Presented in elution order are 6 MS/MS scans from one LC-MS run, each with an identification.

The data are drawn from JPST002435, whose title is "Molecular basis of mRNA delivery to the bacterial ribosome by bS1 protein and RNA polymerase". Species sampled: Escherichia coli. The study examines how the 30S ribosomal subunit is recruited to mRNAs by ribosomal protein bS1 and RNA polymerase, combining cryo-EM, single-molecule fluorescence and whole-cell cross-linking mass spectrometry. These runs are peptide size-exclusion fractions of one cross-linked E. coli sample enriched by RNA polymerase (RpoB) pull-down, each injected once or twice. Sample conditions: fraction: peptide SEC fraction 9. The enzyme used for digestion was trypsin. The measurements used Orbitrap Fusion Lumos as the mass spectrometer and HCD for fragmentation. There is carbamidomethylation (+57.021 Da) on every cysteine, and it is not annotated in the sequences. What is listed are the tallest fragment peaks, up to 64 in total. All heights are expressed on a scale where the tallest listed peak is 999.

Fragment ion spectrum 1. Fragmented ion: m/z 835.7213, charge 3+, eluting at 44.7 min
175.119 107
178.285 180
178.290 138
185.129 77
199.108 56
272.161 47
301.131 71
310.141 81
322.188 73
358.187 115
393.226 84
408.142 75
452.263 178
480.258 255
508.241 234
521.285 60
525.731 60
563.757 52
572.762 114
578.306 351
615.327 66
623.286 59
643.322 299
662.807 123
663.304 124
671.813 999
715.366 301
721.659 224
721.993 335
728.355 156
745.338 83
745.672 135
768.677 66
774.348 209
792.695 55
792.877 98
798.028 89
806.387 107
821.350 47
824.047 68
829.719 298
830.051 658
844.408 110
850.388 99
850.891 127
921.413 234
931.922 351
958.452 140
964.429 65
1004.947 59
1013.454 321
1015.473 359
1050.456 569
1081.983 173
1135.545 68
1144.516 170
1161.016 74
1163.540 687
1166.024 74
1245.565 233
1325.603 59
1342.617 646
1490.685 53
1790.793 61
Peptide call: LASAHYYDELPTEGNEHGQAFR [almost certain]
Precursor error: +2.6 ppm
Neutral mass: 2504.142 Da
Fragment annotation: 175.119: y1, 322.188: y2, 393.226: y3, 521.285: y4, 578.306: y5, 715.366: y6, 358.187: y6(2+), 844.408: y7, 958.452: y8, 1015.473: y9, 508.241: y9(2+), 1144.516: y10, 572.762: y10(2+), 1245.565: y11, 623.286: y11(2+), 1342.617: y12, 671.813: y12(2+), 728.355: y13(2+), 792.877: y14(2+), 850.388: y15(2+), 931.922: y16(2+), 1013.454: y17(2+), 1081.983: y18(2+), 745.338: y19(3+), 1161.016: y20(2+), 774.348: y20(3+), 798.028: y21(3+), 185.129: b2, 272.161: b3, 480.258: b5, 643.322: b6, 806.387: b7, 921.413: b8, 1050.456: b9, 525.731: b9(2+), 1163.540: b10, 1490.685: b13, 1790.793: b16, 964.429: b17(2+), 1166.024: b21(2+), 563.757: y10-H2O(2+), 1325.603: y12-NH3, 662.807: y12-H2O(2+), 663.304: y12-NH3(2+), 1004.947: y17-NH3(2+), 452.263: a5, 615.327: a6, 1135.545: a10, 829.719: precursor-H2O(3+), 830.051: precursor-NH3(3+), 199.108: internal PT, 301.131: internal HY, 408.142: internal YDE, 745.672: y19(3+) M+1, 850.891: y15(2+) M+1

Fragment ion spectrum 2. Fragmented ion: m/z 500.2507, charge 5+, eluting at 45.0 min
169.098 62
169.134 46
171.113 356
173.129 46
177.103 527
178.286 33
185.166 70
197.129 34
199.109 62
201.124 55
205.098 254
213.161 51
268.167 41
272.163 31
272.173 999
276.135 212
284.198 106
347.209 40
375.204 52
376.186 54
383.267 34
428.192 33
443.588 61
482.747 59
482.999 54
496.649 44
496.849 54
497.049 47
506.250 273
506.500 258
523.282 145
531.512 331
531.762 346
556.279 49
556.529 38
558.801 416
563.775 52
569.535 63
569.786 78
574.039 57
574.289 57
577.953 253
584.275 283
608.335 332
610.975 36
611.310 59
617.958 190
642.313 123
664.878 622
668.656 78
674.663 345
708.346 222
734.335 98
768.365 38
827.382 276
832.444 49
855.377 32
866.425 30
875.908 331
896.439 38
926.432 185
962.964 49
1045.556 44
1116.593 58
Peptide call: GFAVTPPELTKDDERYPGHDPR [highly likely]
Precursor error: +5.5 ppm
Neutral mass: 2496.217 Da
Fragment annotation: 272.173: y2, 563.775: y9(2+), 376.186: y9(3+), 962.964: y16(2+), 642.313: y16(3+), 674.663: y17(3+), 708.346: y18(3+), 205.098: b2, 276.135: b3, 375.204: b4, 506.250: y4-H2O, 734.335: y12-NH3(2+), 177.103: a2, 347.209: a4, 496.649: precursor-H2O(5+), 496.849: precursor-NH3(5+), 272.163: internal AVT, 497.049: precursor-NH3(5+) M+1
Likely also present: AVLVAGGVEAEKLDK (3+), giving 171.113: b2, 284.198: b3, 383.267: b4, 832.444: y7, 1045.556: y10, 1116.593: y11

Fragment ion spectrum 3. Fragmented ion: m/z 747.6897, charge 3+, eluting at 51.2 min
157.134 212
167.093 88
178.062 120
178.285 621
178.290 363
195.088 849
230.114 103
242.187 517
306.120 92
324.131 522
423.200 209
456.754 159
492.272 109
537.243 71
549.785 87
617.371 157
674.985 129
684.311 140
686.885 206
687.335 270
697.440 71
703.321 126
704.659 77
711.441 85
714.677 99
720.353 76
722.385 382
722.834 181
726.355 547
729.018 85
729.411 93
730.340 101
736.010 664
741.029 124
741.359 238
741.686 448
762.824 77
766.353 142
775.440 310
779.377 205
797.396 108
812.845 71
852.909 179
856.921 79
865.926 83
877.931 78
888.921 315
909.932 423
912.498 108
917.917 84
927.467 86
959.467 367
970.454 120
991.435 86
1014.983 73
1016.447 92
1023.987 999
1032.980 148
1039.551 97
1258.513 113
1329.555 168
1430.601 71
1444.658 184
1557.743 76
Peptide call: GHEVNFICADDAHGTPIM[Oxidation]LK [almost certain]
Precursor error: +5.3 ppm
Neutral mass: 2240.047 Da
Fragment annotation: 617.371: y5, 775.440: y7, 912.498: y8, 456.754: y8(2+), 492.272: y9(2+), 549.785: y10(2+), 1444.658: y13, 722.834: y13(2+), 1557.743: y14, 779.377: y14(2+), 852.909: y15(2+), 909.932: y16(2+), 959.467: y17(2+), 1023.987: y18(2+), 195.088: b2, 324.131: b3, 423.200: b4, 537.243: b5, 684.311: b6, 797.396: b7, 1258.513: b11, 1329.555: b12, 812.845: b15(2+), 917.917: b17(2+), 991.435: b18(2+), 242.187: y2-H2O, 711.441: y7-CH4SO, 877.931: y16-CH4SO(2+), 927.467: y17-CH4SO(2+), 1014.983: y18-H2O(2+), 306.120: b3-H2O, 167.093: a2, 726.355: precursor-CH4SO(3+), 741.686: precursor-H2O(3+)

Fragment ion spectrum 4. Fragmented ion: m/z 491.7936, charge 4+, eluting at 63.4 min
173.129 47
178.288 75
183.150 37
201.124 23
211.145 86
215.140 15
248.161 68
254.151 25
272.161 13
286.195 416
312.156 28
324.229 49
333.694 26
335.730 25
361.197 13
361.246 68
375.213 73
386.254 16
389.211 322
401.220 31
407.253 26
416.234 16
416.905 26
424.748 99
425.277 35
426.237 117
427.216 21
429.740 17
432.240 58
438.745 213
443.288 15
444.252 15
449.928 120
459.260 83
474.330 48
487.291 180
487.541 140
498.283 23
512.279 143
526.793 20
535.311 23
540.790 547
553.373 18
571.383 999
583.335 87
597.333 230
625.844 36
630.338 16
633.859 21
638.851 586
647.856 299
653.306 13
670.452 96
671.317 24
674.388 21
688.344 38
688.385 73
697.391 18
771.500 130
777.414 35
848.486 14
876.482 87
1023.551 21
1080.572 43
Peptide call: RLHQNQVFGLTVPLITK [almost certain]
Precursor error: +4.4 ppm
Neutral mass: 1963.145 Da
Fragment annotation: 248.161: y2, 361.246: y3, 474.330: y4, 571.383: y5, 286.195: y5(2+), 670.452: y6, 335.730: y6(2+), 771.500: y7, 386.254: y7(2+), 407.253: b3, 535.311: b4, 777.414: b6, 389.211: b6(2+), 876.482: b7, 438.745: b7(2+), 1023.551: b8, 512.279: b8(2+), 1080.572: b9, 540.790: b9(2+), 597.333: b10(2+), 647.856: b11(2+), 432.240: b11(3+), 697.391: b12(2+), 553.373: y5-H2O, 429.740: b7-H2O(2+), 638.851: b11-H2O(2+), 688.385: b12-H2O(2+), 848.486: a7, 487.291: precursor-H2O(4+), 487.541: precursor-NH3(4+), 173.129: internal TV-CO, 183.150: internal PL-CO, 201.124: internal TV, 211.145: internal PL, 215.140: internal LT, 254.151: internal GLT-H2O, 272.161: internal GLT, 324.229: internal PLI, 425.277: internal PLIT

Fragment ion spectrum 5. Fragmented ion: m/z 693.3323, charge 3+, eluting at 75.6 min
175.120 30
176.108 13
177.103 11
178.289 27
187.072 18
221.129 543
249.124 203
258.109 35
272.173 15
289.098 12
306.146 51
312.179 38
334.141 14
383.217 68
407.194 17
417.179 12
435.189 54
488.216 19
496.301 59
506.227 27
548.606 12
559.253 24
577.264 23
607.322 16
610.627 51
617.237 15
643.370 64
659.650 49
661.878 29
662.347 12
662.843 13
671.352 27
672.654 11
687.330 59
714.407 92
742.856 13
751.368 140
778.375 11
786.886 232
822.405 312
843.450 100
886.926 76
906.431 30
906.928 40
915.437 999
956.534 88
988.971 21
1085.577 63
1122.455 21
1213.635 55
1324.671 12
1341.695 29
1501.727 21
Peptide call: TFGEAACQQELEAFLAHR [almost certain]
Precursor error: +3.1 ppm
Neutral mass: 2076.975 Da
Fragment annotation: 175.120: y1, 312.179: y2, 383.217: y3, 496.301: y4, 643.370: y5, 714.407: y6, 843.450: y7, 956.534: y8, 1085.577: y9, 1213.635: y10, 607.322: y10(2+), 1341.695: y11, 671.352: y11(2+), 1501.727: y12, 751.368: y12(2+), 786.886: y13(2+), 822.405: y14(2+), 886.926: y15(2+), 915.437: y16(2+), 610.627: y16(3+), 988.971: y17(2+), 659.650: y17(3+), 249.124: b2, 306.146: b3, 435.189: b4, 506.227: b5, 577.264: b6, 1122.455: b10, 1324.671: y11-NH3, 662.347: y11-H2O(2+), 662.843: y11-NH3(2+), 742.856: y12-NH3(2+), 778.375: y13-NH3(2+), 906.431: y16-H2O(2+), 906.928: y16-NH3(2+), 417.179: b4-H2O, 488.216: b5-H2O, 559.253: b6-H2O, 221.129: a2, 407.194: a4, 687.330: precursor-H2O(3+), 187.072: internal GE, 258.109: internal QE, 289.098: internal CQ, 334.141: internal FGE

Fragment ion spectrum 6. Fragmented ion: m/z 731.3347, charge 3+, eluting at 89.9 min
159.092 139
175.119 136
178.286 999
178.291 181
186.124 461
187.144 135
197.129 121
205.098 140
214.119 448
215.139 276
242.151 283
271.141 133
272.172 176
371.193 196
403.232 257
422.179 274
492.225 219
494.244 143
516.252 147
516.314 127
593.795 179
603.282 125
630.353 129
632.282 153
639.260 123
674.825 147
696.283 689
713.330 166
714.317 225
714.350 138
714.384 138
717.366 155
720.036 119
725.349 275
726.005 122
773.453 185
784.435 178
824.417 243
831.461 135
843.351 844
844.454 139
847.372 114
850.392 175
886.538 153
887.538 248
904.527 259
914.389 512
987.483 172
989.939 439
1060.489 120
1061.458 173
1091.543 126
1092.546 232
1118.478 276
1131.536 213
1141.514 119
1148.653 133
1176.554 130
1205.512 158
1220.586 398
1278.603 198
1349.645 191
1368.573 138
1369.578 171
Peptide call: NVGIDPEVYSGFAFGM[Oxidation]GMER [highly likely]
Precursor error: +4.9 ppm
Neutral mass: 2190.982 Da
Fragment annotation: 175.119: y1, 492.225: y4, 639.260: y5, 696.283: y6, 843.351: y7, 422.179: y7(2+), 914.389: y8, 1061.458: y9, 1118.478: y10, 1205.512: y11, 1368.573: y12, 847.372: y15(2+), 989.939: y18(2+), 214.119: b2, 271.141: b3, 725.349: b7, 824.417: b8, 987.483: b9, 1131.536: b11, 1278.603: b12, 1349.645: b13, 632.282: y6-CH4SO, 850.392: y8-CH4SO, 1141.514: y11-CH4SO, 186.124: a2, 205.098: internal GF, 1369.578: y12 M+1